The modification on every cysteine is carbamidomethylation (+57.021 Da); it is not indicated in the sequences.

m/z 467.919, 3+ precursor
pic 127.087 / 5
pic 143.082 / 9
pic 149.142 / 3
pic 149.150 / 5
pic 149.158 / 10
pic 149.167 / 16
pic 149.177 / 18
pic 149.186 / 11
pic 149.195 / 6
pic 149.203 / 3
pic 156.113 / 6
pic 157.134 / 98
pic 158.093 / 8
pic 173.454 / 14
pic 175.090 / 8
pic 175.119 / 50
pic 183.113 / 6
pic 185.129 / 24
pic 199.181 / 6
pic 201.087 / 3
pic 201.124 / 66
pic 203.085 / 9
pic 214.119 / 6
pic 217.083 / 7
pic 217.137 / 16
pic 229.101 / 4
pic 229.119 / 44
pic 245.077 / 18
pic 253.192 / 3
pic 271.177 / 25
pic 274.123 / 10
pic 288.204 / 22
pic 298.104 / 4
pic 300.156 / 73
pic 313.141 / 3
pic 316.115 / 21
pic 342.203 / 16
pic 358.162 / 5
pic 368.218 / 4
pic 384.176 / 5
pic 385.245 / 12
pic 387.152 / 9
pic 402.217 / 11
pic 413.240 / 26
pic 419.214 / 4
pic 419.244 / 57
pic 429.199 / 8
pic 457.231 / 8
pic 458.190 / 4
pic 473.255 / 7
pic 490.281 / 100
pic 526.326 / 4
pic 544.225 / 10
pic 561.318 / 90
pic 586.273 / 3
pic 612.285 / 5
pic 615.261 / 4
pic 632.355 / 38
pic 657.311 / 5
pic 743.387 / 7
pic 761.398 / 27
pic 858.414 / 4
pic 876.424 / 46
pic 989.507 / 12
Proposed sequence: AIDLIDEAAAMIR, confident
Chemical formula: C60H104N16O20S | Theoretical neutral mass: 1400.7334 Da | Intensity explained: 85% | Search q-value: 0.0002 | Protein: Chaperone protein ClpB (clpB, Q8RHQ8) | Organism: Fusobacterium nucleatum | Residues whose order the peaks leave open: A1-I2
Matched peaks:
int(AA)	143.082
a2	157.134
y1-NH3	158.093
int(AM-CO)	175.090
y1	175.119
b2	185.129
int(EA)	201.087
int(ID-CO)	201.124
int(AM)	203.085
int(AAA)	214.119
int(DE-CO)	217.083
int(ID)	229.119
int(DE)	245.077
y2-NH3	271.177
int(AAM)	274.123
y2	288.204
int(DEA-H2O)	298.104
b3	300.156
int(DEA)	316.115
int(IDL)	342.203
int(IDE)	358.162
a4	385.245
int(DEAA)	387.152
y3-NH3	402.217
b4	413.240
y3	419.244
int(IDEA)	429.199
int(DLID)	457.231
y4-NH3	473.255
y4	490.281
b5	526.326
y5	561.318
y6	632.355
y7-H2O	743.387
y7	761.398
y8-H2O	858.414
y8	876.424
y9	989.507

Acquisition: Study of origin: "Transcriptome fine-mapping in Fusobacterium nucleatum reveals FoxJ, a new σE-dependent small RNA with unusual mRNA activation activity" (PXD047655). Species sampled: Fusobacterium nucleatum subsp. nucleatum ATCC 23726. Conditions of this sample: strain: ATCC 23726; material: cells; genome: NZ_CP028109.1. enzyme=trypsin. The instrument was Orbitrap Fusion, and the fragmentation method was HCD.